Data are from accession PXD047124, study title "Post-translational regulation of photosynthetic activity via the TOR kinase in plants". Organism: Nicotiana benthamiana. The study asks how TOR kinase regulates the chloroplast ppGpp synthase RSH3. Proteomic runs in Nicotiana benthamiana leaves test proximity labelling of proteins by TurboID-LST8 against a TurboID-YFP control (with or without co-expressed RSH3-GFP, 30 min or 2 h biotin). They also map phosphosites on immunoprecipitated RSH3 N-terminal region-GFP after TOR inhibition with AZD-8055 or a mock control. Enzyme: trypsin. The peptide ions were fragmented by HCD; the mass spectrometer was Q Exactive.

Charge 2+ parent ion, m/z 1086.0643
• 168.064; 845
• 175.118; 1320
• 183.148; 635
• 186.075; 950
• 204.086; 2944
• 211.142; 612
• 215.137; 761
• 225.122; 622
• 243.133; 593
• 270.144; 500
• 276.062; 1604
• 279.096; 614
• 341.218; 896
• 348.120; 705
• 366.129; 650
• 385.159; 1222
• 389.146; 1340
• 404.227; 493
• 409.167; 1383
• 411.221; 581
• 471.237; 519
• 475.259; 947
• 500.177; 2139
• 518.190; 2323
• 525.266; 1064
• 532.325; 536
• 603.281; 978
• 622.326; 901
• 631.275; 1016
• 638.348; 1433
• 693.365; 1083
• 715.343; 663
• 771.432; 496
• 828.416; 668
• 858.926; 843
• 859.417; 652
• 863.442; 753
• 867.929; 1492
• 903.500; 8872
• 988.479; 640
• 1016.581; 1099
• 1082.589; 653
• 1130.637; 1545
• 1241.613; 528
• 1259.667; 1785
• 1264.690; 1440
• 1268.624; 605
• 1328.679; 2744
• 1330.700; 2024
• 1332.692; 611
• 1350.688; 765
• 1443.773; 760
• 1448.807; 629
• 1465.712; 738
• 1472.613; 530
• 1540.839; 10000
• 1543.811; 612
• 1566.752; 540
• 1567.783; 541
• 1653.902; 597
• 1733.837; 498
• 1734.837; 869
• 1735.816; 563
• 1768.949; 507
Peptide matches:
1. ELC(+57.02)DLPLAENIPIAFNSVR (99%)
Calculated monoisotopic mass: 2170.1092 Da; Mass error: +2.2 ppm; Cleavages seen: 14 of 18; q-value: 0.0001
Matched peaks: y14 = 1540.839 | y8 = 903.500 | b4 = 518.190 | b4-18 = 500.177 | y12 = 1330.700 | y11 = 1259.667 | internal C(+57.02)D = 276.062 | y10 = 1130.637 | internal PLAENI = 638.348 | internal LC(+57.02)D = 389.146 | y1 = 175.118 | y9 = 1016.581 | y6 = 693.365 | internal PLAEN = 525.266 | b5 = 631.275 | a5 = 603.281 | y4 = 475.259 | y5 = 622.326 | a2 = 215.137 | y13 = 1443.773 | internal LP-28 = 183.148 | b2-18 = 225.122 | internal LP = 211.142 | b11 = 1268.624 | y15 = 1653.902 | b2 = 243.133 | internal PLAE = 411.221 | y16 = 1768.949